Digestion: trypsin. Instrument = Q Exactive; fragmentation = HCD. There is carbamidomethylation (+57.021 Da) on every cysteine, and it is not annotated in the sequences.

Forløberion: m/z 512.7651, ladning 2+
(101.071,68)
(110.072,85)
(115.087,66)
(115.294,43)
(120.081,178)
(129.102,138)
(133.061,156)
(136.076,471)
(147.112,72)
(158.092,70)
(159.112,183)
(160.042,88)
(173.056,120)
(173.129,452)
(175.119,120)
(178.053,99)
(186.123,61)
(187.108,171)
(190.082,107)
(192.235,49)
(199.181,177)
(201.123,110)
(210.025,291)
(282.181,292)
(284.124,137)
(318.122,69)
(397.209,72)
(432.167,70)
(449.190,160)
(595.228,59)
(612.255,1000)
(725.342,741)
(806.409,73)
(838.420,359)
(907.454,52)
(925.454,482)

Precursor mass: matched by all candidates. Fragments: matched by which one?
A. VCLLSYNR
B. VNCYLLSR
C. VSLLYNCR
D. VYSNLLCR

Choice C (VSLLYNCR).

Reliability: high
Assignments:
m/z 136.076: Imm-Y
m/z 158.092: y1-NH3
m/z 159.112: a2
m/z 173.129: SL-CO internal
m/z 175.119: y1
m/z 187.108: b2
m/z 201.123: SL internal
m/z 282.181: b3-H2O
m/z 318.122: y2-NH3
m/z 432.167: y3-NH3
m/z 449.190: y3
m/z 595.228: y4-NH3
m/z 612.255: y4
m/z 725.342: y5
m/z 838.420: y6
m/z 907.454: y7-H2O
m/z 925.454: y7